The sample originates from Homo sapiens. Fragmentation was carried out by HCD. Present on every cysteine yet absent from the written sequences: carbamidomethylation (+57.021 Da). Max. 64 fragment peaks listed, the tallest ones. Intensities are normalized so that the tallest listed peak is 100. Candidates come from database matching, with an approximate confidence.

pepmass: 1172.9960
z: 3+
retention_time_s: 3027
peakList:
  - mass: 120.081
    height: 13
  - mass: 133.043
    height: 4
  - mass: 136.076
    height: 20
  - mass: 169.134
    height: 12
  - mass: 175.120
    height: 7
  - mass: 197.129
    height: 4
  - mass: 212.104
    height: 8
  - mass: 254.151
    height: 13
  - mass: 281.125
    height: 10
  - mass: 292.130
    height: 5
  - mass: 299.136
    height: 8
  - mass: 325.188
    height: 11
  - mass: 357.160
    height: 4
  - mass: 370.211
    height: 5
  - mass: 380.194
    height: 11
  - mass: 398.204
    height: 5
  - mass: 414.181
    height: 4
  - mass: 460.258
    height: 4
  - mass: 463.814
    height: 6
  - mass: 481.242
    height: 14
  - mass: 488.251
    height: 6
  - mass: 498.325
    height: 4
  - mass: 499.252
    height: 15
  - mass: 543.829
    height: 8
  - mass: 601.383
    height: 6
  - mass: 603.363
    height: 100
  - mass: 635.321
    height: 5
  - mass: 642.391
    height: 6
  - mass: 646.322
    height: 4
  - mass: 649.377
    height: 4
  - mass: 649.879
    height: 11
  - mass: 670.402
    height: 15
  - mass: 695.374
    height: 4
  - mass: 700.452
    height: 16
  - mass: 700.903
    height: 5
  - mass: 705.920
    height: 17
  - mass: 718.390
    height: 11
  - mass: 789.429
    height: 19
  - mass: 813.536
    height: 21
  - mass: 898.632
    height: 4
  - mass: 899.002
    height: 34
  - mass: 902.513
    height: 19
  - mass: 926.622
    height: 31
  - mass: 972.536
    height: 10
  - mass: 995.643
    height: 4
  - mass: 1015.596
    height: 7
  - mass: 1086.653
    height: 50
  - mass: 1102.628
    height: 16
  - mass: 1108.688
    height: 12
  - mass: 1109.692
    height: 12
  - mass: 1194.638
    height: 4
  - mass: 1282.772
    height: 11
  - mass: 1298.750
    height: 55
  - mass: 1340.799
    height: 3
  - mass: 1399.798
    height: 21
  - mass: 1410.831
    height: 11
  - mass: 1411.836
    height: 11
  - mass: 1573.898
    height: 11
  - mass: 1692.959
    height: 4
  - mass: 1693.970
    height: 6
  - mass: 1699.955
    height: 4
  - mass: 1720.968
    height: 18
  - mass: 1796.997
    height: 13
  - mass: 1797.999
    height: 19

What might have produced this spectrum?
RALLFVILCPVGAYFPGGSVTPVSLLADPAFIR (0.99)

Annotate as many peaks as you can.
603.363 [y(5)+], 1298.750 [y(12)+], 1086.653 [b(9)+], 899.002 [y(18)++], 926.622 [b(8)+], 1399.798 [y(13)+], 813.536 [b(7)+], 136.076 [imm Y], 789.429 [y(7)+], 902.513 [y(8)+], 1797.999 [y(18)+ M+1], 1720.968 [b(15)+], 705.920 [b(13)++], 700.452 [b(6)+], 1102.628 [y(10)+], 499.252 [int PGGSVT], 670.402 [b(12)++], 1796.997 [y(18)+], 120.081 [imm F], 254.151 [int PVG], 169.134 [int PV-CO], 718.390 [y(6)+], 1411.836 [b(13)+ M+1], 1282.772 [b(11)+], 1410.831 [b(13)+], 325.188 [int PVGA], 649.879 [y(12)++], 1573.898 [b(14)+], 972.536 [y(19)++], 543.829 [b(9)++], 299.136 [int PGGS], 212.104 [int PGG], 175.120 [y(1)+], 1015.596 [y(9)+], 463.814 [b(8)++], 601.383 [b(5)+], 488.251 [int PVGAY], 398.204 [int PGGSV], 635.321 [int PVGAYF], 292.130 [int GAY], 357.160 [int CPV], 133.043 [imm C(cam)], 898.632 [a(8)+], 197.129 [int PV], 414.181 [int CPVG], 1699.955 [y(17)+]

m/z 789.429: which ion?
The identity of the m/z 789.429 peak is y(7)+: the last 7 residues (ADPAFIR), charge 1+.

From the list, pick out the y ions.
y1, y5, y6, y7, y8, y9, y10, y12, y13, y17, y18 and y19.